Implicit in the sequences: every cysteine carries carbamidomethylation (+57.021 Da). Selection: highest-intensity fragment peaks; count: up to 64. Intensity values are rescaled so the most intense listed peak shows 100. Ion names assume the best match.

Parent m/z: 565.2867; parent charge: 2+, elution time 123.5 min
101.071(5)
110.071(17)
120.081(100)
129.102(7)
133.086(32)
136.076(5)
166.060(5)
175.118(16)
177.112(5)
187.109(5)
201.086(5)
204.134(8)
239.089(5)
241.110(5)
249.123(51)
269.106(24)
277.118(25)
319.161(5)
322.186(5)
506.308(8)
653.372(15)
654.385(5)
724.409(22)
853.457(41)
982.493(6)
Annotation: 175.118: y1 +R, 322.186: y2 +F, 506.308: y4 +AI, 653.372: y5 +F, 724.409: y6 +A, 853.457: y7 +E, 982.493: y8 +E, 277.118: b2 +FE, 249.123: a2, 201.086: int. EA, 120.081: imm F
First choice: FEEAFAIFR [high, 99%]
Mods: none; Chemical formula: C55H76N12O14; Monoisotopic mass: 1128.5604 Da; Precursor mass error: -1.4 ppm; Explained intensity: 69%; Backbone bonds with an ion: 7 of 8; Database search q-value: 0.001; Source protein: Clathrin heavy chain 1 (CLTC, Q00610); Location: 1065-1073; Organism: Homo sapiens; Termini: one end was not made by the enzyme

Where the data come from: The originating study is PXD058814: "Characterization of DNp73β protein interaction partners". Sample source (organism): Homo sapiens. Sample details: strain: Saos-2; material: cells; genotype: adenoviral overexpression of DNp73beta; extract: co-immunoprecipitate. Enzyme used for proteolysis: trypsin. Fragment spectra were generated by HCD and measured on Q Exactive HF.